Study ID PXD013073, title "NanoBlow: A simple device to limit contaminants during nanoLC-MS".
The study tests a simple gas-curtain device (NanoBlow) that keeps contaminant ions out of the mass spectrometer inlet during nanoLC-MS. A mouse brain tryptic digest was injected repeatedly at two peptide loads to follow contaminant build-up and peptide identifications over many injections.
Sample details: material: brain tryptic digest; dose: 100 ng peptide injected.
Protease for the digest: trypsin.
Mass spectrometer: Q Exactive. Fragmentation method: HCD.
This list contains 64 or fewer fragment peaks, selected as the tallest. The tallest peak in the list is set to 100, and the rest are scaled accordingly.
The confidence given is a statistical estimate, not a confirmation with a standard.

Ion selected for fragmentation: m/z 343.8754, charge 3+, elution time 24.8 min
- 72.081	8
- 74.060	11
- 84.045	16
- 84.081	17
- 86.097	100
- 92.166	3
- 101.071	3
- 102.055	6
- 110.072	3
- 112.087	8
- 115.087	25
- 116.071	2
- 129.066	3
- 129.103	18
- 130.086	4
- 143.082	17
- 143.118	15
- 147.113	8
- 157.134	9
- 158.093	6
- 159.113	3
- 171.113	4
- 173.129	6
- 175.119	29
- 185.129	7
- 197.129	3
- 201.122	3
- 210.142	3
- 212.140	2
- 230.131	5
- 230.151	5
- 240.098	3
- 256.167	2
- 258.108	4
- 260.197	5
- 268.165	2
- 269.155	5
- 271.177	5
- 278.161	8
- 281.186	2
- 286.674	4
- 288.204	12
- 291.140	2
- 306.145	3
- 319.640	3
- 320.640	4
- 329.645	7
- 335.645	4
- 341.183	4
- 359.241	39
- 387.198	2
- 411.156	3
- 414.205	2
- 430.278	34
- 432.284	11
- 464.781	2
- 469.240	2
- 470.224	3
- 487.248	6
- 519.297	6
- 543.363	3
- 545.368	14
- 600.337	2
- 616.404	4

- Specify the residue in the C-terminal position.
  R, arginine.

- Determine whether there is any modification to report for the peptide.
  No modifications to list.

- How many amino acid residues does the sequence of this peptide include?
  A total of 9 residues.

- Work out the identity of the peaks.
  175.119 (y1 +R); 288.204 (y2 +L); 359.241 (y3 +A); 430.278 (y4 +A); 543.363 (y5 +L); 464.781 (y8^2+ +KEQ); 230.151 (b2 +TK); 487.248 (b4 +EQ); 600.337 (b5 +L); 158.093 (y1-NH3); 271.177 (y2-NH3); 212.140 (b2-H2O); 341.183 (b3-H2O); 469.240 (b4-H2O); 470.224 (b4-NH3); 74.060 (a1); 115.087 (internal AA-CO); 143.082 (internal AA); 157.134 (internal LA-CO); 185.129 (internal LA); 240.098 (internal EQ-H2O); 256.167 (internal LAA); 258.108 (internal EQ); 84.045 (immonium E-H2O); 84.081 (immonium K-NH3); 86.097 (immonium L/I); 101.071 (immonium Q); 102.055 (immonium E); 112.087 (immonium R-NH3)

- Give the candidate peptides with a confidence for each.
  TKEQLAALR
Assignment confidence: high

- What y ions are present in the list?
  y1, y2, y3, y4, y5 and y8.

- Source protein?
  ATPase inhibitor, mitochondrial (Atp5if1, O35143), residues 63 to 71.

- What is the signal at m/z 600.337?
  m/z: 600.337 | Ion: b5 | Description: the first 5 residues (TKEQL), charge 1+

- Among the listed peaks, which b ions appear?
  b2, b4 and b5.